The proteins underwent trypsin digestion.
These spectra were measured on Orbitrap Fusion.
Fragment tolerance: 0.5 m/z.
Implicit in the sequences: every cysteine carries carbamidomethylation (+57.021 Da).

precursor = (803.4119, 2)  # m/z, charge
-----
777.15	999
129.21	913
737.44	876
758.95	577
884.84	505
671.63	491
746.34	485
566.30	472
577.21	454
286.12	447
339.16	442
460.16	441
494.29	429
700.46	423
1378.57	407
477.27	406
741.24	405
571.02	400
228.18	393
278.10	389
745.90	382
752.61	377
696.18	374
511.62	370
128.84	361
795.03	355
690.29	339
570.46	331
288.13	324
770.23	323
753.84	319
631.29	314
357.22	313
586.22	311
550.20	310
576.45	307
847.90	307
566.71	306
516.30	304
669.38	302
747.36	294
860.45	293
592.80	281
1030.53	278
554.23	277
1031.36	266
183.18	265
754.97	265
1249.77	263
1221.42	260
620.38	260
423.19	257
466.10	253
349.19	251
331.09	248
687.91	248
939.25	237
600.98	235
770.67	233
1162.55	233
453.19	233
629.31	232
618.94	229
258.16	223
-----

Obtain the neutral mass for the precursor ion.
Using (m/z − 1.00728) × 2, the mass is 1604.809 Da.

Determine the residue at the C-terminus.
K = lysine.

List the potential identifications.
VKESESEQIVQAMK
Probability correct: 99%

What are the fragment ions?
278.10: y2
349.19: y3
477.27: y4
576.45: y5
1162.55: y10
1249.77: y11
1378.57: y12
228.18: b2
357.22: b3
1030.53: b9
629.31: b11++
331.09: y3-H2O
339.16: b3-H2O

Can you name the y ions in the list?
y2, y3, y4, y5, y10, y11 and y12.

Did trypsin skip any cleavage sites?
Yes: after K2 (1 in all).

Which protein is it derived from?
Peptidase S9, prolyl oligopeptidase active site region (Tery_2052, Q113N1), residues 560 to 573.

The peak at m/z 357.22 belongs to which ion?
The m/z 357.22 peak is b3, meaning the first 3 residues (VKE), charge 1+.